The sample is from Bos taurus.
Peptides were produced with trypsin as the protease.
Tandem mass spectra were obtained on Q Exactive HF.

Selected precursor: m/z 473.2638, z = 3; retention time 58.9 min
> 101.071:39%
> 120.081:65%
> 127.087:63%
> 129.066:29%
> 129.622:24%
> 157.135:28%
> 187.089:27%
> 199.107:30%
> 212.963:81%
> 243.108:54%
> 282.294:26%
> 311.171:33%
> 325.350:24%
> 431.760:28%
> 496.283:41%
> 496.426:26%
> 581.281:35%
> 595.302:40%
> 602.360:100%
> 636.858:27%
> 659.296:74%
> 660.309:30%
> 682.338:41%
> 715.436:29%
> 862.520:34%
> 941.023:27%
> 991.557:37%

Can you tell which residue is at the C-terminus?
Lysine (K).

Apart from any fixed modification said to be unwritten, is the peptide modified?
None.

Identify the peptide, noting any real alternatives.
AGNALEFLGLERK, high, 99%

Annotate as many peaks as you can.
  101.071 a2
  120.081 imm. F
  129.066 b2
  243.108 b3
  431.760 y7^2+
  496.283 y8^2+
  602.360 y5
  636.858 y11-17^2+
  715.436 y6
  862.520 y7
  991.557 y8

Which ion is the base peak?
At m/z 602.360 the ion is y5, which denotes the last 5 residues (GLERK), charge 1+.

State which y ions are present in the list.
y5, y6, y7 and y8.

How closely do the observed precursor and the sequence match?
m/z calculated: 473.2648. Resulting error: -2.1 ppm.